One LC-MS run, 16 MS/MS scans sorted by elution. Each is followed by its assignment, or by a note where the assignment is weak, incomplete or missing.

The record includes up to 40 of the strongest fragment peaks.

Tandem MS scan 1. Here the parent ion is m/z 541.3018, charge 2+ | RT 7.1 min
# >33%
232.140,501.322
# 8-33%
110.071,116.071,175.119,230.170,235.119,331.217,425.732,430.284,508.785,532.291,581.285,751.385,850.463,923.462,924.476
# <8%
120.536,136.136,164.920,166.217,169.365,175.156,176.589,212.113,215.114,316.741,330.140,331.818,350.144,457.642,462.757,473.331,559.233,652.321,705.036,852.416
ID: (tmt)-TVAPHDGR [moderate, 75%]
Matched peaks: y1 175.12; y2 232.14; y5 581.29; y6 652.32; y7 751.39; b1 331.22; b2 430.28; b3 501.32; b6 850.46; b6++ 425.73; y2-NH3 215.11; y3-NH3 330.14; a3 473.33; precursor-H2O++ 532.29; internal PH 235.12; internal PHD 350.14; imm H 110.07; intact tag 230.17

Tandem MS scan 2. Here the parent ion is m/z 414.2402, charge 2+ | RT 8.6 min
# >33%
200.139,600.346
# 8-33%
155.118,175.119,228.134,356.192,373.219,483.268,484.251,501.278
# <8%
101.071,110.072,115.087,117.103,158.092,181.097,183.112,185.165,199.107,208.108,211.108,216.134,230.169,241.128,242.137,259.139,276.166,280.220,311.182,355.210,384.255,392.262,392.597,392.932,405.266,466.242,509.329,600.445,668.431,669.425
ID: unidentified

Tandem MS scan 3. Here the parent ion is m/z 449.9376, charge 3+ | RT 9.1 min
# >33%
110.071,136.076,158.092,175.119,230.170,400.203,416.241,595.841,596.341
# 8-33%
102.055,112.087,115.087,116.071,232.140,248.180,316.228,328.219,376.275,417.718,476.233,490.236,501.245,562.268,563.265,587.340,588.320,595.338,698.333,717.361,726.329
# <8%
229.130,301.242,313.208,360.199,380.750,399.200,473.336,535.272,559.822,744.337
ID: (tmt)-GATEEVK(tmt)R [very weak, 30%]
Matched peaks: y1 175.12; y3++ 316.23; y4++ 380.75; b4 588.32; b5 717.36; b7++ 587.34; y1-NH3 158.09; imm E 102.06; imm R-NH3 112.09; intact tag 230.17

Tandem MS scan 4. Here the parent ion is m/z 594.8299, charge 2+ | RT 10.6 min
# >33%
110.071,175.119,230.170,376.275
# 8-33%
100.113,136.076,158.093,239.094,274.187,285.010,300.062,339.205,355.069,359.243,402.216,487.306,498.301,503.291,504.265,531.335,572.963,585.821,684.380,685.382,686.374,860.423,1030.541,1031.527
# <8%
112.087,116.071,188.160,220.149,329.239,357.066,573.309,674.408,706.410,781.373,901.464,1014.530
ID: no reliable match

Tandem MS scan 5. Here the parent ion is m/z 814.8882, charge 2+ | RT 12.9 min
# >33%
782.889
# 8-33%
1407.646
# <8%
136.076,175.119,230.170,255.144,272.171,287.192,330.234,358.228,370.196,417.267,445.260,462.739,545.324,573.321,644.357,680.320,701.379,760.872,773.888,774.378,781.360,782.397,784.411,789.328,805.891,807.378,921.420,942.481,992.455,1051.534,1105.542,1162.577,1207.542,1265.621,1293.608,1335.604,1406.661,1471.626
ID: (tmt)-GASQAGM(ox)TGYGMPR [strong, 95%]
Modifications: a TMT 6/10/11-plex tag on the N-terminus and oxidation on M7; Intensity explained: 78%; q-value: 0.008; Species: Gallus gallus
Matched peaks: y1 175.12; y2 272.17; y6 680.32; y7 781.36; b1 287.19; b2 358.23; b3 445.26; b4 573.32; b5 644.36; b6 701.38; y2-NH3 255.14; y9-CH4SO 921.42; b7-CH4SO 784.41; b9-CH4SO 942.48; b10-CH4SO 1105.54; b11-CH4SO 1162.58; b12-CH4SO 1293.61; a2 330.23; a3 417.27; a4 545.32; precursor-CH4SO++ 782.89; precursor-H2O++ 805.89; imm Y 136.08; intact tag 230.17

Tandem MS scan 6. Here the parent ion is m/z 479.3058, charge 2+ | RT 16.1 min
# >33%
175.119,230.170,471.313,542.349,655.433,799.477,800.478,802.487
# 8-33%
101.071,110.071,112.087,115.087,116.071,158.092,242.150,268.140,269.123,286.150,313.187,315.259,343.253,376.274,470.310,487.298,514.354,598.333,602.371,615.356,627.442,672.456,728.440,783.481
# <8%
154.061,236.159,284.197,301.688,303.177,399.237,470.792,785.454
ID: (tmt)-LAGAQLR [very weak, 20%] or (tmt)-LGAAALGR [very weak, 10%] or (tmt)-LGAALAGR [very weak, 5%]
Matched peaks for the leading candidate: y1 175.12; y4 487.30; y6 615.36; b1 343.25; b3 471.31; b4 542.35; y1-NH3 158.09; y3-NH3 399.24; y6-NH3 598.33; a1 315.26; a4 514.35; precursor-NH3++ 470.79; internal AQL 313.19; imm Q 101.07; imm R-NH3 112.09; intact tag 230.17

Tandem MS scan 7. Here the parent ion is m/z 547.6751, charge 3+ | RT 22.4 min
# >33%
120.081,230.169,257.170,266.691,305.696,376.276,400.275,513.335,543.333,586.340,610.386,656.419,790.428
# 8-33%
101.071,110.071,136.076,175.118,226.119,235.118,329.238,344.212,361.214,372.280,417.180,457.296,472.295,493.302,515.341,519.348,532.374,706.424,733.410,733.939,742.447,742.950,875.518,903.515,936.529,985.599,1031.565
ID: (tmt)-NLERNRPK(tmt)R [moderate, 75%]
Matched peaks: y1 175.12; y2 532.37; y2++ 266.69; b1 344.21; b2 457.30; b3 586.34; b4 742.45; intact tag 230.17
Probable second peptide in the scan: (tmt)-NLEFGLQPHK(tmt), charge 3, m/z 547.66; its peaks: y1 376.28; y2 513.34; y3 610.39; b4 733.41; b5 790.43; b6 903.52; b7 1031.57

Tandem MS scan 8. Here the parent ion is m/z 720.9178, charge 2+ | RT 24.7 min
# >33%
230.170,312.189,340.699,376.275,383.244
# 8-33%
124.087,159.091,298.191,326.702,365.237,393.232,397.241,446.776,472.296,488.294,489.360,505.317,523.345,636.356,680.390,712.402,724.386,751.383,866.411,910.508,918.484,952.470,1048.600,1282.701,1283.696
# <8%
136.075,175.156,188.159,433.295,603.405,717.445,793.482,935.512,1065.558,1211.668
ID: not identified

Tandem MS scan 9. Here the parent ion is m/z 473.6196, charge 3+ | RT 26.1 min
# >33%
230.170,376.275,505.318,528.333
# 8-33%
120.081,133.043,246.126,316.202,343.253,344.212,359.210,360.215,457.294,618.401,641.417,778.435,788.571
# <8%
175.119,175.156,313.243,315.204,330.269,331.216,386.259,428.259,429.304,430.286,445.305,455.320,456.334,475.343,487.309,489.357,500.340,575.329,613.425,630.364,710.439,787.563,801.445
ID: (tmt)-NLAIC(cam)LEK(tmt) [very strong, 98%]
Modifications: a TMT 6/10/11-plex tag on the N-terminus, carbamidomethylation on C5 and a TMT 6/10/11-plex tag on K8; Intensity explained: 71%; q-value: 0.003; Species: Gallus gallus
Matched peaks: y1 376.28; y2 505.32; y3 618.40; y4 778.44; b1 344.21; b2 457.29; b3 528.33; b4 641.42; b5 801.45; y2-H2O 487.31; a2 429.30; a3 500.34; a4 613.43; imm C(cam) 133.04; intact tag 230.17

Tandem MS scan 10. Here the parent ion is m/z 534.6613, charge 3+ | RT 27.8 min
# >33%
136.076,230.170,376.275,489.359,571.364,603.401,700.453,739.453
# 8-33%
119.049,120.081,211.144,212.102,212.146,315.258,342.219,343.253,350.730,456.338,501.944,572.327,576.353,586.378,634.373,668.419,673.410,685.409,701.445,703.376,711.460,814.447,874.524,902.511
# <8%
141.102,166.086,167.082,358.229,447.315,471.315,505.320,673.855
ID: (tmt)-ILDPAYPNIK(tmt) [very strong, 99%]
Modifications: a TMT 6/10/11-plex tag on the N-terminus and a TMT 6/10/11-plex tag on K10; Intensity explained: 76%; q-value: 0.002; Species: Gallus gallus
Matched peaks: y1 376.28; y2 489.36; y3 603.40; y4 700.45; y4++ 350.73; b1 343.25; b2 456.34; b3 571.36; b4 668.42; b5 739.45; b6 902.51; y3-NH3 586.38; y4-NH3++ 342.22; a1 315.26; a5 711.46; a6 874.52; internal PN 212.10; imm Y 136.08; intact tag 230.17

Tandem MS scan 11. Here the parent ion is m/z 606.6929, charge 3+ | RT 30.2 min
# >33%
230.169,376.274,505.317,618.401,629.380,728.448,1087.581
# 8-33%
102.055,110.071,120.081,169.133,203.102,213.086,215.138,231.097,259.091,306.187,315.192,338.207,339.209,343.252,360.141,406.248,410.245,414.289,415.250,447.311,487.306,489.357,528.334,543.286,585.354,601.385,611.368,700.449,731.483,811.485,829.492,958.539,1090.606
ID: (tmt)-DIC(cam)RAIELLEK(tmt) [weak, 55%]
Matched peaks: y1 376.27; y2 505.32; y3 618.40; y4 731.48; y6++ 487.31; b6 958.54; b7 1087.58; imm E 102.06; intact tag 230.17

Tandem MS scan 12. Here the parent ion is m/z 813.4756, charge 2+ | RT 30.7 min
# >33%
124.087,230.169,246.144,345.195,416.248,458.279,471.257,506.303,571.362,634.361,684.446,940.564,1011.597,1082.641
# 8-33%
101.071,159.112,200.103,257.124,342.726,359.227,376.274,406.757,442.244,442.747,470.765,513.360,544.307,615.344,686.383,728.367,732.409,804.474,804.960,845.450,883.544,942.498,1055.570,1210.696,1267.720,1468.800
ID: no peptide assigned

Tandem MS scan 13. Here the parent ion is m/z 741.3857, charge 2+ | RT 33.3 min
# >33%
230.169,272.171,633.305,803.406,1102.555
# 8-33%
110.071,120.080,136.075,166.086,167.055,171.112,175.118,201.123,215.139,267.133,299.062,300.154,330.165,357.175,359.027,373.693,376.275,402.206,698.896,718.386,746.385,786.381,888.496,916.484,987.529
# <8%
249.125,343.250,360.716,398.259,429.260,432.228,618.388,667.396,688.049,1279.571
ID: (tmt)-DSSNLGLADITF [very strong, 98%]
Modifications: a TMT 6/10/11-plex tag on the N-terminus; Intensity explained: 67%; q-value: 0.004; Species: Gallus gallus
Matched peaks: y1 166.09; y2 267.13; b2 432.23; b4 633.31; b5 746.39; b6 803.41; b7 916.48; b8 987.53; b9 1102.56; y2-H2O 249.13; b6-NH3 786.38; a5 718.39; a7 888.50; internal LG 171.11; internal IT 215.14; internal LAD 300.15; internal DIT 330.17; internal GLAD 357.18; imm F 120.08; intact tag 230.17

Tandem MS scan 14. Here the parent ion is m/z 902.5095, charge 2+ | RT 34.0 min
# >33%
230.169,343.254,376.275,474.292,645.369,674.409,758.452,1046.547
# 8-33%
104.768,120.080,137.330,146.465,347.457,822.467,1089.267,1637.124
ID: (tmt)-LMLSWADLGPDK(tmt) [strong, 95%]
Modifications: a TMT 6/10/11-plex tag on the N-terminus and a TMT 6/10/11-plex tag on K12; Intensity explained: 66%; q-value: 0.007; Species: Gallus gallus
Matched peaks: y1 376.28; y4 645.37; y5 758.45; b1 343.25; b2 474.29; b4 674.41; b7 1046.55; intact tag 230.17

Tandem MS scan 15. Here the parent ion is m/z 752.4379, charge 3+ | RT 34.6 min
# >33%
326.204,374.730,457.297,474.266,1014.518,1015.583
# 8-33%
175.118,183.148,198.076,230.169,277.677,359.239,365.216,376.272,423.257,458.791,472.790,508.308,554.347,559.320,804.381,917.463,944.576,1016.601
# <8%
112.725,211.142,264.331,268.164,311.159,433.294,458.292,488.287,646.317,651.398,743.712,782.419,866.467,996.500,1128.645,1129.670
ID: not identified

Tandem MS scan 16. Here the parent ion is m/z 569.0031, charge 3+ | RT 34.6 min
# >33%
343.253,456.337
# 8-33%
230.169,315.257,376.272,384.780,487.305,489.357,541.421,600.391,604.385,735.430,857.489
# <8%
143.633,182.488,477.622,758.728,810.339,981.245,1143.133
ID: (tmt)-LSGLQELMDLK(tmt) [very strong, 98%]
Modifications: a TMT 6/10/11-plex tag on the N-terminus and a TMT 6/10/11-plex tag on K11; Intensity explained: 47%; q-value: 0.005; Species: Gallus gallus
Matched peaks: y1 376.27; y2 489.36; y3 604.39; y4 735.43; b1 343.25; b3 487.31; b4 600.39; b6 857.49; a1 315.26; intact tag 230.17

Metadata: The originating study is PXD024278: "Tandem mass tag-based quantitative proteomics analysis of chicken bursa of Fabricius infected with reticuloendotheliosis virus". The specimen is from Gallus gallus. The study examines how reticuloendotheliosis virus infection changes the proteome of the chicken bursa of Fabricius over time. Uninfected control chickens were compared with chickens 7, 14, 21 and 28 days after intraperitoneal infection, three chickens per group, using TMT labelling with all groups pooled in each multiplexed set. The sample: strain: specific-pathogen-free chicken; material: bursa of Fabricius; fraction: 8. The protease used was trypsin. Peptides were fragmented with HCD and the spectra were recorded on Q Exactive Plus.